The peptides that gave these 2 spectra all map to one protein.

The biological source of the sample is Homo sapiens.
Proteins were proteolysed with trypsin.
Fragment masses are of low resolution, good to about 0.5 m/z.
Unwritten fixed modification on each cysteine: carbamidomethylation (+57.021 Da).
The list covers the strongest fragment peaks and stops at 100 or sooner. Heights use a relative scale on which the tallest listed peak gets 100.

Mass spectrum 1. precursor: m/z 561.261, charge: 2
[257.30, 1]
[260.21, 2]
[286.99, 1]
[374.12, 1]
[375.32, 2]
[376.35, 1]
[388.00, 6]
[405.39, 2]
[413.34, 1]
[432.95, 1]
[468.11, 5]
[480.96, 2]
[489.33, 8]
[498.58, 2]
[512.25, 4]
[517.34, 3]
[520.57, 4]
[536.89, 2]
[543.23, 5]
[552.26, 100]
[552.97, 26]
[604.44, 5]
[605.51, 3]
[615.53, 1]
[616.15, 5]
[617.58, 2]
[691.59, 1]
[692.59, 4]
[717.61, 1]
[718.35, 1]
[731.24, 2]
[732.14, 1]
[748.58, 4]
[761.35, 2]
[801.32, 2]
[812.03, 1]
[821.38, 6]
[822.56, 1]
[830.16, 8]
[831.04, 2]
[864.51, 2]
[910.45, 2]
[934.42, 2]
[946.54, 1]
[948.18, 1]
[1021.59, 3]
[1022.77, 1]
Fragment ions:
ion	m/z
y4+	489.33
y5+	604.44
b3+	405.39
b6+	748.58
p-H2O++	552.26
Top candidate: QEM[+15.9949]LDDVQK
ID confidence: confident, 99%

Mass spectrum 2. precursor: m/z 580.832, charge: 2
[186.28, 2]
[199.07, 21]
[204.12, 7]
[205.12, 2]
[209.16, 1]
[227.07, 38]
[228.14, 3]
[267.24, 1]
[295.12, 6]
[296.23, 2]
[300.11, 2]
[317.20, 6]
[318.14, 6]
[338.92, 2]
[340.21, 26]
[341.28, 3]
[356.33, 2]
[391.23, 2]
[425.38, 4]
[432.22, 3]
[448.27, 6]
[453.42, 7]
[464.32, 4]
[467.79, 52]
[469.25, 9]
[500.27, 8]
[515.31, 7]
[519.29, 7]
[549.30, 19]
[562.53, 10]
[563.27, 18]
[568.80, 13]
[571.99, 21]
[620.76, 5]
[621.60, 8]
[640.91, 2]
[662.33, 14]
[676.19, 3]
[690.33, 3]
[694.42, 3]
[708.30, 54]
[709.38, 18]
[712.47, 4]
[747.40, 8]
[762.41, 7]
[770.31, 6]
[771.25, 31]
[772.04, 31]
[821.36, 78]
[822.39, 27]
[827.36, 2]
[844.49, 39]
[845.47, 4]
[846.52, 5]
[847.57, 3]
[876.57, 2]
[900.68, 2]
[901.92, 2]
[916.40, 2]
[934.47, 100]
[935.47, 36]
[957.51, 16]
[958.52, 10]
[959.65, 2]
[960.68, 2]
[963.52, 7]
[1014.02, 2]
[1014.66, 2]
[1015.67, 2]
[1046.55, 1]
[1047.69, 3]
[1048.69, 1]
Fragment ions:
ion	m/z
y2+	204.12
y3+	317.20
y4+	432.22
y6+	708.30
y7+	821.36
y8+	934.47
y8++	467.79
y9+	1047.69
b2+	227.07
b3+	340.21
b4+	453.42
b7+	844.49
b8+	957.51
b9+	1014.66
y6-H2O+	690.33
y8-H2O+	916.40
b2-H2O+	209.16
a2+	199.07
a4+	425.38
p-H2O++	571.99
y6+ M+1	709.38
y7+ M+1	822.39
b7+ M+1	845.47
y8+ M+1	935.47
b8+ M+1	958.52
y9+ M+1	1048.69
Top candidate: ILILEM[+15.9949]DIGK
ID confidence: confident, 99%

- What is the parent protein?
  Thyroid receptor-interacting protein 11 (TRIP11, Q15643).